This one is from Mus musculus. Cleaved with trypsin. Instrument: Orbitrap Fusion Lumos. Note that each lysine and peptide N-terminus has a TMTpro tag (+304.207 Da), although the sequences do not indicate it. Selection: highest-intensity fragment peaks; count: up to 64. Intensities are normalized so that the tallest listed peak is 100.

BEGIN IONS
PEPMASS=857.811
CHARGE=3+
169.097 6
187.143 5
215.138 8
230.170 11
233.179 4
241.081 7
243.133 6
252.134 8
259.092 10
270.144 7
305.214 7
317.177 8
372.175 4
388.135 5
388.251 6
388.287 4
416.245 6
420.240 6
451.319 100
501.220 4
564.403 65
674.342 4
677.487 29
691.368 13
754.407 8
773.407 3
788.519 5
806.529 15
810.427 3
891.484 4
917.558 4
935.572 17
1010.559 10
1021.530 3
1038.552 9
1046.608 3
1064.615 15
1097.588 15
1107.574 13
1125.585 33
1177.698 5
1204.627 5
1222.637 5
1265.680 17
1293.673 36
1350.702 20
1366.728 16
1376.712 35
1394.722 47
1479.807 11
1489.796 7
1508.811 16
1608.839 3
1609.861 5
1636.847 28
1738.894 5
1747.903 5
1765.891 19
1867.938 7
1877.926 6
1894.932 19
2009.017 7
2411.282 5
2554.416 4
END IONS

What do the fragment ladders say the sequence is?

Precursor neutral mass is 2570.411 Da (m/z 857.811, charge state 3+).

y ions in order from the C-terminus, measured from water plus a proton (19.018):
y1 451.319: +432.301 = K(+304.21)
y2 564.403: +113.084 = L/I
y3 677.487: +113.084 = L/I
y4 806.529: +129.042 = E
y5 935.572: +129.043 = E
y6 1064.615: +129.043 = E
y7 1177.698: +113.083 = L/I
Beyond the last y ion, up to the whole peptide (MH+): 1393.72 = an unread stretch

Reading the b ions from the N-terminus, with a proton (1.007) as the start:
b1 420.240: +419.233 = D with the terminal +304.21
b3 691.368: +271.128 = a gap (could be D + R, in either order)
b5 891.484: +200.116 = a gap (could be L/I + S, or T + V, in either order)
b6 1038.552: +147.068 = F
b7 1125.585: +87.033 = S
b8 1222.637: +97.052 = P
b9 1293.673: +71.036 = A
b10 1394.722: +101.049 = T
b12 1636.847: +242.125 = a gap (could be E + L/I, in either order)
b13 1765.891: +129.044 = E
b14 1894.932: +129.041 = E
Spacing between the final b ion and MH+ minus water: 658.48 = an unread stretch

That gives D[271.128 Da][200.116 Da]FSPATLEEELLK; these steps do not settle the rest. L stands for leucine or isoleucine, which have the same mass.

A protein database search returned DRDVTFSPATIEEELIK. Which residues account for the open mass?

RD weighs 271.128, for the gap of 271.128.
VT weighs 200.116, for the gap of 200.116.
Whole peptide: calculated 2570.409 Da, measured 2570.411.

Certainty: 99%
Peak assignments: 169.097 [internal-PA], 187.143 [internal-TI-CO], 215.138 [internal-TI], 241.081 [internal-EE-H2O], 243.133 [internal-IE], 252.134 [internal-PAT-H2O], 259.092 [internal-EE], 270.144 [internal-PAT], 305.214 [intact tag], 372.175 [internal-IEE], 388.135 [internal-EEE], 420.240 [b1], 451.319 [y1], 501.220 [internal-IEEE], 564.403 [y2], 674.342 [b3-NH3], 677.487 [y3], 691.368 [b3], 754.407 [b11 2+], 773.407 [b4-NH3], 788.519 [y4-H2O], 806.529 [y4], 891.484 [b5], 917.558 [y5-H2O], 935.572 [y5], 1010.559 [a6], 1021.530 [b6-NH3], 1038.552 [b6], 1046.608 [y6-H2O], 1064.615 [y6], 1097.588 [a7], 1107.574 [b7-H2O], 1125.585 [b7], 1177.698 [y7], 1204.627 [b8-H2O], 1222.637 [b8], 1265.680 [a9], 1293.673 [b9], 1366.728 [a10], 1376.712 [b10-H2O], 1394.722 [b10], 1489.796 [b11-H2O], 1636.847 [b12], 1765.891 [b13], 1894.932 [b14]